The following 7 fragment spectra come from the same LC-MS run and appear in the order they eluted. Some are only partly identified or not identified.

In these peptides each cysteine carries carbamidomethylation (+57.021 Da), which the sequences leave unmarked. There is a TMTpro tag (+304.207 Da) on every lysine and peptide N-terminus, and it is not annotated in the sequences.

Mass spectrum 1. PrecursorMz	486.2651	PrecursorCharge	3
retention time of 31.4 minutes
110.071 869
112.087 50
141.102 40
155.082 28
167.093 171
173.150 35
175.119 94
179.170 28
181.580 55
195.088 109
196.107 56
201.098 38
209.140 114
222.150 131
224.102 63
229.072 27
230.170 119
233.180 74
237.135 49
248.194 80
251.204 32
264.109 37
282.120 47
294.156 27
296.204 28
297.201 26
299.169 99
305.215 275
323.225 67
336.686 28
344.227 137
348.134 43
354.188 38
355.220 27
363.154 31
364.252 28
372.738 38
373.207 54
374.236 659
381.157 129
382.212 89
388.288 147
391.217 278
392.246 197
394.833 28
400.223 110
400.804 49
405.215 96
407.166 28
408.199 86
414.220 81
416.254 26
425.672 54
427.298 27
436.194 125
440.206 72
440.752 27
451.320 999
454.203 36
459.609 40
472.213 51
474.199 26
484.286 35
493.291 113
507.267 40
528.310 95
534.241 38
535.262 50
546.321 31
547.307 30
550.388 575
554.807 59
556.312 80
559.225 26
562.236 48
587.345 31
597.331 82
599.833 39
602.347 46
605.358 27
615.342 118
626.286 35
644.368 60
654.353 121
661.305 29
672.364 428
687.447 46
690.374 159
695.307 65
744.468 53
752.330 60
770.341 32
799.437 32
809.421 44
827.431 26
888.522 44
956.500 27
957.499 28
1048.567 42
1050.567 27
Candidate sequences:
1. S(ph)PGSGHVK [high, 99%]
Fragment assignments: 110.07 [imm(H)], 155.08 [int. PG], 167.09 [int. GH-CO], 195.09 [int. GH], 209.14 [int. HV-CO], 237.14 [int. HV], 264.11 [int. SGH-H2O], 282.12 [int. SGH], 294.16 [int. GHV], 305.22 [intact tag], 344.23 [y3++], 372.74 [y4++], 405.22 [b6-H3PO4++], 416.25 [y5++], 436.19 [int. PGSGH], 451.32 [y1], 454.20 [b6++], 472.21 [b1], 484.29 [y7-H2O++], 493.29 [y7++], 528.31 [b3-H3PO4], 535.26 [int. PGSGHV], 550.39 [y2], 615.34 [b4-H3PO4], 626.29 [b3], 672.36 [b5-H3PO4], 687.45 [y3], 695.31 [b4-H2O], 744.47 [y4], 752.33 [b5-H2O], 770.34 [b5], 809.42 [b6-H3PO4], 888.52 [y6]

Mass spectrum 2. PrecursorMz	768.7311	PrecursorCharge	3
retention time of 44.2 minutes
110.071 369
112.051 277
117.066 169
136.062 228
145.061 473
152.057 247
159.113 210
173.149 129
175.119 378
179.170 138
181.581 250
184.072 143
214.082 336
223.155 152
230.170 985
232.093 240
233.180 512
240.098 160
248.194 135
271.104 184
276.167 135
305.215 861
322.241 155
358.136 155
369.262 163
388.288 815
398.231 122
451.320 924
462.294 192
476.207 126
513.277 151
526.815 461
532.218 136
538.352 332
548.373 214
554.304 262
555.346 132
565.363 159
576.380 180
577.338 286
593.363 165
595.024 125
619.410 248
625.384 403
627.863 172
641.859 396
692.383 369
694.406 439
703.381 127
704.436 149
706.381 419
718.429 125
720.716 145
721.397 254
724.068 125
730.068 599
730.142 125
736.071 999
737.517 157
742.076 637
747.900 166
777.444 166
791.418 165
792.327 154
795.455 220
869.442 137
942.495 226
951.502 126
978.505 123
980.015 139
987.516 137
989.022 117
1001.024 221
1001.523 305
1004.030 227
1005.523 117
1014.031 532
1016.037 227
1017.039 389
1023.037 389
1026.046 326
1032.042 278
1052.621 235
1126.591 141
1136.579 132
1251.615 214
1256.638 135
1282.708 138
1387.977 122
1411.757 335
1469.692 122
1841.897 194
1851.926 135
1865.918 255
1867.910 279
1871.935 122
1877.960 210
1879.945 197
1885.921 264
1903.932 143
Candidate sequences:
1. KGEETEETS(ph)SSK [medium, 80%]
2. KGEETEET(ph)SSSK [very low, 20%]
These differ only in where the modification sits.
Fragment assignments, taking the likeliest candidate: 305.22 [intact tag], 369.26 [b1++], 398.23 [y5-H3PO4++], 451.32 [y1], 462.29 [b3++], 526.82 [b4++], 538.35 [y2], 577.34 [b5++], 625.38 [y3], 641.86 [b6++], 694.41 [y4-H3PO4], 706.38 [b7++], 736.07 [precursor-H3PO4+++], 737.52 [b1], 747.90 [b8-H2O++], 791.42 [b9-H3PO4++], 795.46 [y5-H3PO4], 1052.62 [b4], 1282.71 [b6], 1411.76 [b7], 1469.69 [y11-H3PO4]

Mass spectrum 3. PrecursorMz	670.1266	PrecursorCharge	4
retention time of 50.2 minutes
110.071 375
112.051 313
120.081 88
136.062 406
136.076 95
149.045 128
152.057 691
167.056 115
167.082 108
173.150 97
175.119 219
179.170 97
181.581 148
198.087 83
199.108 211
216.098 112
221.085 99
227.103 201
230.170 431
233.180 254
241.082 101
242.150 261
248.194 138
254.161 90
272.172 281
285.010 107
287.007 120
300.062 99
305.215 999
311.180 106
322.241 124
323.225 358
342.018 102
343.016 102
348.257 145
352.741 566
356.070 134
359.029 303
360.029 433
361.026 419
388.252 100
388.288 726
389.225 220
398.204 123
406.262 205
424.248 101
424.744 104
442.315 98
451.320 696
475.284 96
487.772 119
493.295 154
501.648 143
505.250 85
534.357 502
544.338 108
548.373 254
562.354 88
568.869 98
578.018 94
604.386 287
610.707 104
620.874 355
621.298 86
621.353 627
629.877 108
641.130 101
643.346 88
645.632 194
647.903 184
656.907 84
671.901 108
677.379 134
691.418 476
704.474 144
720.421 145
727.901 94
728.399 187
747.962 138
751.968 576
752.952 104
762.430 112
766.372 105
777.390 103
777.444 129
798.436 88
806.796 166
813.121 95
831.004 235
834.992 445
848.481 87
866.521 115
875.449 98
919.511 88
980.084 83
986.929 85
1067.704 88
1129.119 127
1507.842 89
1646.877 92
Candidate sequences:
1. TSQVGAASAPAKES(ph)PRK [high, 99%]
Fragment assignments: 305.22 [intact tag], 352.74 [y3++], 406.26 [b1], 451.32 [y1], 475.28 [b2-H2O], 493.30 [b2], 621.35 [b3], 645.63 [precursor-H3PO4++++], 704.47 [y3], 720.42 [b4], 751.97 [y8-H3PO4++], 777.44 [b5], 831.00 [y10-H3PO4++], 848.48 [b6], 866.52 [y11-H3PO4++], 919.51 [b7], 980.08 [y14-H3PO4++]

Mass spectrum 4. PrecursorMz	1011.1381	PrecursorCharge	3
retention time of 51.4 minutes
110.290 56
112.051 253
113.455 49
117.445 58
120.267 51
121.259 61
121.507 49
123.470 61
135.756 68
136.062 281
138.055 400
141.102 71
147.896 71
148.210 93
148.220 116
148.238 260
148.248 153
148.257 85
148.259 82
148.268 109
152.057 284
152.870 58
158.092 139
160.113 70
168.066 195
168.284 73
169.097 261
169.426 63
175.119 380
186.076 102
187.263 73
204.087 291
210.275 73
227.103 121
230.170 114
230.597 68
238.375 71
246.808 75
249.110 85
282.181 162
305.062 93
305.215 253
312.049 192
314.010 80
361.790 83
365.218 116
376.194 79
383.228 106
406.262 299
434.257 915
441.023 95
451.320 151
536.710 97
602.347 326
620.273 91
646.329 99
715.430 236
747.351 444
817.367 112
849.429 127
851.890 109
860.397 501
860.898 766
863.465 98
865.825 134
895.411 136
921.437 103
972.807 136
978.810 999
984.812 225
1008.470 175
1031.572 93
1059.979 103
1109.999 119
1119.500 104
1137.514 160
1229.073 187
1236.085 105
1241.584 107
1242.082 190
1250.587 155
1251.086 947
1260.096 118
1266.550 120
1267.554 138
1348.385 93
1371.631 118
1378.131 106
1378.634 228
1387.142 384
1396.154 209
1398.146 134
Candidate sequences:
1. EPAITSQNS(ph)PEAREESTSSGNVSNR [medium, 65%]
2. EPAIT(ph)SQNSPEAREESTSSGNVSNR [very low, 20%]
3. EPAITS(ph)QNSPEAREESTSSGNVSNR [very low, 10%]
These differ only in where the modification sits.
Fragment assignments, taking the likeliest candidate: 158.09 [y1-NH3], 175.12 [y1], 282.18 [int. PAI], 305.22 [intact tag], 376.19 [y3], 383.23 [int. PAIT], 406.26 [a1], 434.26 [b1], 602.35 [b3], 646.33 [y6], 715.43 [b4], 747.35 [y14++], 851.89 [y16-NH3++], 860.40 [y16++], 860.90 [y16++ 13C], 921.44 [y9], 1008.47 [y10], 1031.57 [b7], 1110.00 [y21-H3PO4++], 1119.50 [y11-H2O], 1137.51 [y11], 1250.59 [y24-H3PO4++], 1266.55 [y12], 1267.55 [y12 13C]

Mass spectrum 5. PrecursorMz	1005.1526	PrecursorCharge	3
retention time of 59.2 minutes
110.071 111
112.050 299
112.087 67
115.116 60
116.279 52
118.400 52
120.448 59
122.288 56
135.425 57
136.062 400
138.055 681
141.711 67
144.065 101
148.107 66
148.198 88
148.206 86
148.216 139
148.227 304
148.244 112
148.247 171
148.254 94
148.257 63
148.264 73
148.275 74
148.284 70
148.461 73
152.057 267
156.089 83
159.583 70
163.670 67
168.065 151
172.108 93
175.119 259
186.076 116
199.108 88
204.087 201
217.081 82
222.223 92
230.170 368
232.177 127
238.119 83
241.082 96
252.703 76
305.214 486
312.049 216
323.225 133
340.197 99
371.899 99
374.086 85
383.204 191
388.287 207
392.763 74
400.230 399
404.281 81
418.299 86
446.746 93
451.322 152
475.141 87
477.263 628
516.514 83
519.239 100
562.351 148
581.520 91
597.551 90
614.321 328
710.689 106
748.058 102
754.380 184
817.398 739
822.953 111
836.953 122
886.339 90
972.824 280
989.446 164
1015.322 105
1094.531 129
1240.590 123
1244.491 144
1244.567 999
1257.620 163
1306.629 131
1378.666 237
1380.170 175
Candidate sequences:
1. GDHAS(ph)LENEKPGTGDVCSAPAGR [fairly high, 90%]
Fragment assignments: 110.07 [imm(H)], 112.09 [imm(R-NH3)], 175.12 [y1], 305.21 [intact tag], 383.20 [y4-NH3], 400.23 [y4], 477.26 [b2], 614.32 [b3], 754.38 [b5-H3PO4], 817.40 [y8], 989.45 [y10], 1244.57 [y13]

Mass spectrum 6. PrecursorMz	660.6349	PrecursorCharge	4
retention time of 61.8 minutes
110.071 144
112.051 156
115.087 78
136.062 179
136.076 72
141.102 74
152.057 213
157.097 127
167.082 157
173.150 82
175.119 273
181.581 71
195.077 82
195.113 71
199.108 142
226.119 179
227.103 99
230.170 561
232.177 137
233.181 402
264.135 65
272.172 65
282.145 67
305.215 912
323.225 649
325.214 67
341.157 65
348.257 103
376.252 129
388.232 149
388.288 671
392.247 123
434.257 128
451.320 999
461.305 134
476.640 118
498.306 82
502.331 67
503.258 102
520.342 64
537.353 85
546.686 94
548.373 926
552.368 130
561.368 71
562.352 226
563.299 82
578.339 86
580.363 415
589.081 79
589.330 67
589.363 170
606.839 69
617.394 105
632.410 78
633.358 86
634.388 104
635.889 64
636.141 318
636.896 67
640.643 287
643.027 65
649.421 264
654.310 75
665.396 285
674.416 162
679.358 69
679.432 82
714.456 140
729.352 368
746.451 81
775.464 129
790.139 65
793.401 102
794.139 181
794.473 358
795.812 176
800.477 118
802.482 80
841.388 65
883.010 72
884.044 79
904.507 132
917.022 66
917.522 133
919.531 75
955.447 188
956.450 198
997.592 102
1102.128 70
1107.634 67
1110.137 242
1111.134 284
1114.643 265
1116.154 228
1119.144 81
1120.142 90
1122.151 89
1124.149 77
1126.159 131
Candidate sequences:
1. EEKKPIETGS(ph)PK [fairly high, 95%]
Fragment assignments: 305.22 [intact tag], 388.23 [y5-H3PO4++], 434.26 [b1], 451.32 [y1], 476.64 [b4+++], 498.31 [b3++], 546.69 [b6+++], 548.37 [y2], 563.30 [b2], 617.39 [y3-H3PO4], 636.14 [precursor-H3PO4++++], 674.42 [y4-H3PO4], 714.46 [b4++], 775.46 [y5-H3PO4], 884.04 [b7++], 904.51 [y6-H3PO4], 997.59 [b10-H3PO4++], 1114.64 [y8-H3PO4]

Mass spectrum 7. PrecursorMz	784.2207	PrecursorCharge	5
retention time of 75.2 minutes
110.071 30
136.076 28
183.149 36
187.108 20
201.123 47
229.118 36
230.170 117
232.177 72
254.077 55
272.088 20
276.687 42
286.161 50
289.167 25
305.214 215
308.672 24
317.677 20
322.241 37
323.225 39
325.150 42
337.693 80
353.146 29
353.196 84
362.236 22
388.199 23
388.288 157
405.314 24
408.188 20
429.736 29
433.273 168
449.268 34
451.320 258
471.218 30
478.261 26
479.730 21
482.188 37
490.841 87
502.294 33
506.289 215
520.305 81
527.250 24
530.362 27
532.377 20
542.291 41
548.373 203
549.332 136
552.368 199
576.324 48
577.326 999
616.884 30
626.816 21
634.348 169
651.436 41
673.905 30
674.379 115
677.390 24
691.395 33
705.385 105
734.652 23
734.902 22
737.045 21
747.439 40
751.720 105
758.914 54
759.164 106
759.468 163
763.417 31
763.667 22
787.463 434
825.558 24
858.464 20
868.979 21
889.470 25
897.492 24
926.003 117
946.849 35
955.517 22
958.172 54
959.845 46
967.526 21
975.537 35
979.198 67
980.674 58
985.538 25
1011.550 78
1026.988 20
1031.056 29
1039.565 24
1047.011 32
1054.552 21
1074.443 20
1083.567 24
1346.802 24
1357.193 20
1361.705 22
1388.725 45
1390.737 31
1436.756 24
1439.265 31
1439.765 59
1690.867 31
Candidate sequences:
1. GSGAPLPPS(ph)GSKDQVGGGGEFGGHDKPK [low, 50%]
2. GSGAPLPPSGS(ph)KDQVGGGGEFGGHDKPK [low, 50%]
These differ only in where the modification sits.
Fragment assignments, taking the likeliest candidate: 110.07 [imm(H)], 305.21 [intact tag], 362.24 [b1], 449.27 [b2], 451.32 [y1], 490.84 [y3++], 506.29 [b3], 530.36 [y2-H2O], 548.37 [y2], 549.33 [a4], 577.33 [b4], 616.88 [y5++], 673.91 [y7++], 674.38 [b5], 747.44 [y8++], 759.47 [a6], 787.46 [b6], 868.98 [y11++], 897.49 [y12++], 926.00 [y13++], 975.54 [y14++], 980.67 [y3], 1031.06 [y15-NH3++], 1039.57 [y15++], 1346.80 [y7]

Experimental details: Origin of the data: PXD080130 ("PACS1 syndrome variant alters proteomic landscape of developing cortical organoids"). This one is from Homo sapiens. Recorded for this sample: material: cortical organoids. Enzyme used for proteolysis: trypsin. How were the spectra acquired? On Orbitrap Fusion Lumos, using HCD.